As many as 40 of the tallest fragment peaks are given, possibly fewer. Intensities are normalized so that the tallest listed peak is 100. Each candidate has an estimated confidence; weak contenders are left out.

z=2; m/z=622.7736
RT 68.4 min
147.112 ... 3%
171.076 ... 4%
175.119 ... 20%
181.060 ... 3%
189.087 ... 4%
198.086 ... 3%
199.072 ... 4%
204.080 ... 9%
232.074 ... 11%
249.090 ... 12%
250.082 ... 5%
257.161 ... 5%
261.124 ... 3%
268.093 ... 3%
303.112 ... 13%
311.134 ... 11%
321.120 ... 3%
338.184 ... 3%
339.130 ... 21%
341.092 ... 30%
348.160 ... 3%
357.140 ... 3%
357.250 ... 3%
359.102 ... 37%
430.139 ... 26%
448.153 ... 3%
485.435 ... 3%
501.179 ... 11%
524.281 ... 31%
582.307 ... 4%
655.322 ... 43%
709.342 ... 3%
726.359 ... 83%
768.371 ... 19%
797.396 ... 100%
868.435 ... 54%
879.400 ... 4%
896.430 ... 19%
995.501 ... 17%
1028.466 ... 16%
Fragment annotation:
175.119  y1
189.087  a2
199.072  b2-H2O
204.080  C(cam)A-CO internal
232.074  C(cam)A internal
257.161  y2-NH3
303.112  C(cam)AA internal
359.102  b3-H2O
430.139  b4-H2O
448.153  b4
501.179  b5-H2O
524.281  y4
655.322  y5
726.359  y6
797.396  y7
868.435  y8
1028.466  y9
Rank 1: ESC(cam)AAAMSYVR (confidence 0.99)
Modifications: carbamidomethylation on C3; Molecular formula: C50H81N15O18S2; Monoisotopic mass: 1243.5325 Da; Precursor error: +0.1 ppm; Explained intensity: 72%; Backbone bonds with an ion: 7 of 10; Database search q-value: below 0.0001; Protein: Lon protease (lon, Q6MH16); Taxon: Bdellovibrio bacteriovorus; Order not shown by the fragments: E1-S2, S8-V10
Probably mixed in: M(ox)TVQGEMIYR/2 at m/z 622.29, with b2 249.090, y2 338.184, b3 348.160, y4 582.307, y6 768.371, y7 896.430, y8 995.501

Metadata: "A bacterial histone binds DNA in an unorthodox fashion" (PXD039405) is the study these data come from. The study tests whether the histone-fold protein Bd0055 is an abundant chromatin component in the predatory bacterium Bdellovibrio bacteriovorus. Label-free proteomics was done on whole cell extracts of attack-phase cells and on sucrose-gradient fractions (soluble top fraction versus nucleoid fraction) to measure protein abundance and nucleoid enrichment. This deposit holds whole cell extract runs and top-fraction runs, each in duplicate. Sample conditions: organism: Bdellovibrio bacteriovorus; material: cells; extract: whole cell extract; method: Q Exactive, HCD, 120 min gradient. The proteins had been digested by trypsin. Fragmentation used: HCD.